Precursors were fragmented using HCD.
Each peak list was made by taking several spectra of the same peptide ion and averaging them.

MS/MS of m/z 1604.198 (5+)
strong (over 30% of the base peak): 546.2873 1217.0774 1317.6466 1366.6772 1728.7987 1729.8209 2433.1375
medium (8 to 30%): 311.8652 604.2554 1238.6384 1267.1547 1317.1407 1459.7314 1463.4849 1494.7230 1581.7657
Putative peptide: STSGGTAALGC(cam)LVKDYFPEPVTVSWNSGALTSGVHTFPAVLQ(deam)SSGLYSLSSVVTVPSSSLGTQTYIC(cam)NVNHKPSNTK [very low, 30%]; alternatively STSGGTAALGC(cam)LVKDYFPEPVTVSWN(deam)SGALTSGVHTFPAVLQSSGLYSLSSVVTVPSSSLGTQTYIC(cam)NVNHKPSNTK [very low, 30%]
Positional isomers that this scan does not fully resolve.
Ions assigned, assuming the first: 546.2873 y5 | 1217.0774 y22²⁺ | 1317.1407 y24²⁺ | 1317.6466 y24²⁺ M+1 | 1366.6772 y25²⁺ | 1459.7314 y27²⁺ | 1494.7230 y28-NH3²⁺ | 1581.7657 b16 | 1728.7987 b17 | 1729.8209 b17 M+1 | 2433.1375 y22